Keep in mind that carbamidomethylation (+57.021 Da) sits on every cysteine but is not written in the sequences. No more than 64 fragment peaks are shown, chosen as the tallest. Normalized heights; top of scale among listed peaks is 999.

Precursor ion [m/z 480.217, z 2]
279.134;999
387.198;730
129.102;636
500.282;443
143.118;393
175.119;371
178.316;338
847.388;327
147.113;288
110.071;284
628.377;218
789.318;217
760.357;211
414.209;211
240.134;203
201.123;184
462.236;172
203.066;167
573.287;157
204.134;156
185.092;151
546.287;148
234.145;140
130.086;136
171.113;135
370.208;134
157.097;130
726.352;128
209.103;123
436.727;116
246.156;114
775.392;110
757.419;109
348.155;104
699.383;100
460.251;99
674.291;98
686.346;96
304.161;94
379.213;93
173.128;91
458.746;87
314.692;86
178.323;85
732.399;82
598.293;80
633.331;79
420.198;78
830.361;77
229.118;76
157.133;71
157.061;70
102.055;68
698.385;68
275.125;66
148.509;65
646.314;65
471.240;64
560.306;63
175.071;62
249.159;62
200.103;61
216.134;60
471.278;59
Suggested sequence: GLDGMDHSK
Confidence: 99%
PTMs: none | Elemental formula: C38H62N12O15S | Calculated mass: 958.4178 Da | Backbone bonds with an ion: 4 of 8 | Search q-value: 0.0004 | Precursor neutral mass: 958.419 Da
Annotation: 147.113: y1 | 234.145: y2 | 674.291: y6 | 789.318: y7 | 171.113: b2 | 129.102: y1-H2O | 130.086: y1-NH3 | 216.134: y2-H2O | 143.118: a2 | 110.071: imm(H)

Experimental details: Conditions of this sample: organism: Homo sapiens; method: Orbitrap Fusion Lumos, trypsin digest, EThcD. The peptides result from digestion with trypsin. Fragmentation used: HCD.